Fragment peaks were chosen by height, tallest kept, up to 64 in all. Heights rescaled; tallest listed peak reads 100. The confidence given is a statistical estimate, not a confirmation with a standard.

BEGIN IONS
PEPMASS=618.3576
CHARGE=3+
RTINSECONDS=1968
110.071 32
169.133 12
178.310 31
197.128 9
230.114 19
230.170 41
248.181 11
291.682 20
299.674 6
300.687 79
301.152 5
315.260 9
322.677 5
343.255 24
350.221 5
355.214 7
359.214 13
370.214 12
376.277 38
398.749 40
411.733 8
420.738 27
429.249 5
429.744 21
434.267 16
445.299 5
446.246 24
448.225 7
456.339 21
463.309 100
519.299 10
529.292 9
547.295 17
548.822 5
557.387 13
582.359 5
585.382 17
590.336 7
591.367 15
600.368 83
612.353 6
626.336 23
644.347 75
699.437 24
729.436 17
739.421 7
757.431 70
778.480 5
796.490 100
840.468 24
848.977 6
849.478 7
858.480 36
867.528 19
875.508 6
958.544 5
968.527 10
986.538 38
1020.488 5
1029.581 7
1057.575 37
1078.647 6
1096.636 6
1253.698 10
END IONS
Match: (tmt)-ESPTITQAPVHSK(tmt)
Probability: 99%
Formula: C76[13C]8H139N19[15N]2O25
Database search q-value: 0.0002
Precursor neutral mass: 1852.051 Da
Residues the ladder does not order: P3-T4
Fragment ions: 110.07: imm(H); 169.13: internal-PV-CO; 197.13: internal-PV; 230.11: internal-TQ; 230.17: intact tag; 291.68: y3-H2O 2+; 300.69: y3 2+; 301.15: internal-TQA; 350.22: y4 2+; 359.21: b1; 376.28: y1; 398.75: y5 2+; 434.27: y6 2+; 445.30: y2-H2O; 446.25: b2; 463.31: y2; 548.82: y8 2+; 582.36: y3-H2O; 600.37: y3; 612.35: prec-H2O 3+; 626.34: b4-H2O; 644.35: b4; 699.44: y4; 729.44: a5; 739.42: b5-H2O; 757.43: b5; 778.48: y5-H2O; 796.49: y5; 840.47: b6-H2O; 858.48: b6; 867.53: y6; 958.54: a7; 968.53: b7-H2O; 986.54: b7; 1029.58: a8; 1057.58: b8; 1096.64: y8; 1253.70: b10

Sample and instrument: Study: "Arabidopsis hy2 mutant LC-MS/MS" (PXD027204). The sample was obtained from Arabidopsis thaliana. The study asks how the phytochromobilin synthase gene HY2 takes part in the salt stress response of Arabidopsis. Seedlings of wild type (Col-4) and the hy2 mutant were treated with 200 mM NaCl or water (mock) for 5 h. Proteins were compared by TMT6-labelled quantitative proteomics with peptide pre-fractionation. Experimental condition: strain: Col-4; material: seedlings; genotype: wild type; medium: half-strength Murashige and Skoog, 1% sucrose, agar; fraction: 5. Digestion: trypsin. Instrument used: Orbitrap Fusion Lumos. Fragmentation used: HCD.